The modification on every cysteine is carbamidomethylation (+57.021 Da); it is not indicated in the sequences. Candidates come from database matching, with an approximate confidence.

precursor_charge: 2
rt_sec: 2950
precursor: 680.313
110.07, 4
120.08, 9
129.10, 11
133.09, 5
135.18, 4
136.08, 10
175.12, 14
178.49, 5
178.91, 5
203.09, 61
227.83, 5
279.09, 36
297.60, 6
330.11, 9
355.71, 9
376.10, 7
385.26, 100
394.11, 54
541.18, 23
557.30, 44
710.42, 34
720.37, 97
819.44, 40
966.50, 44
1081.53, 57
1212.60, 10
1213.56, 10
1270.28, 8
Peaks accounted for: 175.12 [y(1)] | 385.26 [y(3)] | 557.30 [y(5)] | 720.37 [y(6)] | 819.44 [y(7)] | 966.50 [y(8)] | 1081.53 [y(9)] | 279.09 [b(2)] | 394.11 [b(3)] | 541.18 [b(4)] | 330.11 [b(3)-CH4SO] | 376.10 [b(3)-H2O] | 120.08 [imm F] | 136.08 [imm Y]
Peptide: M[Oxidation]MDFVYGDPIR (tentative, 60%); alternatively MM[Oxidation]DFVYGDPIR (tentative, 40%)
Protein match: RING finger protein 11 (RNF11, Q9Y3C5); Species: Homo sapiens

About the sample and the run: This sample is of Homo sapiens origin. The method of fragmentation was HCD.